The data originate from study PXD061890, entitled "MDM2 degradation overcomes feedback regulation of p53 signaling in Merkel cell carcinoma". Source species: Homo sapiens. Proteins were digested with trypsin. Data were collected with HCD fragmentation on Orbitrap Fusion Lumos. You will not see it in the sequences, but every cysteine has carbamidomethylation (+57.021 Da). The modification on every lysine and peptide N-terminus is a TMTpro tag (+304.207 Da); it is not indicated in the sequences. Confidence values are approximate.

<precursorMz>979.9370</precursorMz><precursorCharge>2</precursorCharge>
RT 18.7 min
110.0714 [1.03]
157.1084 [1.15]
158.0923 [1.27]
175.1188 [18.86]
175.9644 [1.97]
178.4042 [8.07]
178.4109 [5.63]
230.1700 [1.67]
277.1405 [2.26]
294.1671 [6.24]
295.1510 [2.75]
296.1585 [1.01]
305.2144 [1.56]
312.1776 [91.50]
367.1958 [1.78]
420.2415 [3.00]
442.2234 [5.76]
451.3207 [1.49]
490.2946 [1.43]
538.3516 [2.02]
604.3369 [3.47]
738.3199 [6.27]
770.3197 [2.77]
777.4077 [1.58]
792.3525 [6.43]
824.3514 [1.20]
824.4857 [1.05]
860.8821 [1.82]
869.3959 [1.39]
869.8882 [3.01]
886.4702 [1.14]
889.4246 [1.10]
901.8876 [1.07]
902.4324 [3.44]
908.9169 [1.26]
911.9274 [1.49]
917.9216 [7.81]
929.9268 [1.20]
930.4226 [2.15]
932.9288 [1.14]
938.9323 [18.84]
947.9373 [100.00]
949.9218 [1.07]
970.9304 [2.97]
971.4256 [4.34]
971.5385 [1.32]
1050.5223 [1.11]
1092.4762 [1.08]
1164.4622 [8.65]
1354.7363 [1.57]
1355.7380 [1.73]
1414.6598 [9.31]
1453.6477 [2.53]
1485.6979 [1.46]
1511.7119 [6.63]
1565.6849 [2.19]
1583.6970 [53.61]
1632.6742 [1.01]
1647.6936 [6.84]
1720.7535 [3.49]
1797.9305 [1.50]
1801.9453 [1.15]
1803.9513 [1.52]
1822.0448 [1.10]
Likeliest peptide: DLSYCLSGM[Oxidation]YDHR and a sodium ion in place of a proton (+21.982 Da), position not fixed by the fragments
Assignment confidence: speculative
Interpreted peaks: y1 (175.1188), y2 (312.1776), b1 (442.2234), b11 (1647.6936), y1-H2O (157.1084), y1-NH3 (158.0923), y2-H2O (294.1671), y2-NH3 (295.1510), y12-CH4SO (1453.6477), b11-CH4SO (1583.6970), b12-CH4SO (1720.7535), precursor-CH4SO^2 (947.9373), precursor-H2O^2 (970.9304), precursor-NH3^2 (971.4256), imm. H (110.0714), cleaved tag (305.2144)